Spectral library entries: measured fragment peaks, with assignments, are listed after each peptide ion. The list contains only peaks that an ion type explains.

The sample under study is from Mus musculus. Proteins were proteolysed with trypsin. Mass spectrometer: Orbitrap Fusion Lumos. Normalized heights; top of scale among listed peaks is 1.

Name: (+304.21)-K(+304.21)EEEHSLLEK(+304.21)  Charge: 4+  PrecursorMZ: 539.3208
[110.071,0.466](Imm-H)  [305.214,0.173](whole tag)  [433.783,0.055](b2 2+)  [451.320,0.474](y1)  [506.814,0.067](y6-H2O 2+)
[562.352,0.127](y2-H2O)  [580.363,0.552](y2)  [693.446,0.408](y3)  [806.531,0.126](y4)  [876.531,0.028](y5-NH3)
[893.563,0.089](y5)  [995.602,0.177](b3)  [1096.650,0.171](a4)  [1124.644,1.000](b4)  [1233.708,0.215](a5)
[1261.704,0.490](b5)  [1320.742,0.187](a6)  [1330.726,0.469](b6-H2O)  [1348.736,0.502](b6)  [1433.824,0.045](a7)
[1443.811,0.104](b7-H2O)  [1461.822,0.068](b7)
Estimated probability: 0.99

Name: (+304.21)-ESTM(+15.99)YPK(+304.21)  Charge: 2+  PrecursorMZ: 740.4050
[305.214,0.203](whole tag)  [406.262,0.104](a1)  [434.257,0.310](b1)  [451.319,0.129](y1)  [493.294,0.027](a2)
[521.289,0.099](b2)  [548.372,1.000](y2)  [594.341,0.083](a3)  [604.324,0.030](b3-H2O)  [622.336,0.173](b3)
[705.373,0.294](b4-CH4SO)  [711.436,0.197](y3)  [731.396,0.023](precursor-H2O 2+)  [769.369,0.119](b4)  [794.470,0.081](y4-CH4SO)
[858.470,0.031](y4)  [868.436,0.413](b5-CH4SO)  [895.522,0.031](y5-CH4SO)  [904.437,0.062](a5)  [932.433,0.137](b5)
[982.551,0.112](y6-CH4SO)  [1046.547,0.049](y6)
Estimated probability: 0.99

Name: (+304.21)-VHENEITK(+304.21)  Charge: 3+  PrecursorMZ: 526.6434
[110.071,0.229](Imm-H)  [215.139,0.023](int. IT)  [216.098,0.029](int. EN-CO)  [226.082,0.066](int. EN-H2O)  [244.092,0.083](int. EN)
[267.108,0.029](int. HE)  [305.214,0.100](whole tag)  [355.125,0.023](int. ENE-H2O)  [357.176,0.015](int. NEI)  [363.141,0.016](int. HEN-H2O)
[373.135,0.035](int. ENE)  [376.287,0.106](a1)  [381.152,0.025](int. HEN)  [392.217,0.013](y7 3+)  [404.283,0.584](b1)
[451.319,0.357](y1)  [510.194,0.034](int. HENE)  [513.346,0.153](a2)  [520.639,0.015](precursor-H2O 3+)  [534.357,0.034](y2-H2O)
[541.341,0.655](b2)  [552.367,1.000](y2)  [642.389,0.113](a3)  [665.451,0.235](y3)  [670.384,0.438](b3)
[756.432,0.136](a4)  [766.416,0.027](b4-H2O)  [776.483,0.035](y4-H2O)  [784.427,0.653](b4)  [794.493,0.071](y4)
[885.474,0.287](a5)  [895.457,0.049](b5-H2O)  [908.536,0.063](y5)  [913.469,0.781](b5)  [998.560,0.040](a6)
[1009.528,0.018](b6-NH3)  [1026.553,0.053](b6)  [1037.578,0.018](y6)  [1109.590,0.016](b7-H2O)  [1174.639,0.027](y7)
Estimated probability: 0.99

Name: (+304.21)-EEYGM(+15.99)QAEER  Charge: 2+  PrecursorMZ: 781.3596
[112.087,0.062](Imm-R-NH3)  [158.093,0.170](y1-NH3)  [175.118,0.970](y1)  [287.134,0.094](y2-NH3)  [304.161,1.000](y2)
[305.214,0.158](whole tag)  [406.262,0.072](a1)  [434.256,0.424](b1)  [504.240,0.146](y4)  [535.304,0.120](a2)
[563.298,0.380](b2)  [615.274,0.077](y5-NH3)  [632.298,0.187](y5)  [698.366,0.323](a3)  [726.361,0.265](b3)
[772.357,0.259](precursor-H2O 2+)  [783.383,0.403](b4)  [866.419,0.190](b5-CH4SO)  [935.420,0.430](y8-CH4SO)  [994.480,0.182](b6-CH4SO)
[999.423,0.063](y8)  [1058.475,0.073](b6)  [1064.461,0.449](y9-CH4SO)  [1128.458,0.092](y9)
Estimated probability: 0.99

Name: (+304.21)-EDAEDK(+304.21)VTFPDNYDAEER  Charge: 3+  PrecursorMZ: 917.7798
[175.119,0.431](y1)  [304.161,0.438](y2)  [305.214,0.211](whole tag)  [434.260,0.117](b1)  [504.241,1.000](y4)
[549.284,0.376](b2)  [620.320,0.094](b3)  [648.851,0.132](b6 2+)  [864.389,0.348](b5)  [879.351,0.089](y7-NH3)
[896.374,0.677](y7)  [944.474,0.089](y13 2+)  [1108.454,0.554](y9)  [1255.522,0.213](y10)  [1356.568,0.313](y11)
[1395.759,0.174](b7)  [1496.808,0.096](b8)
Estimated probability: 0.99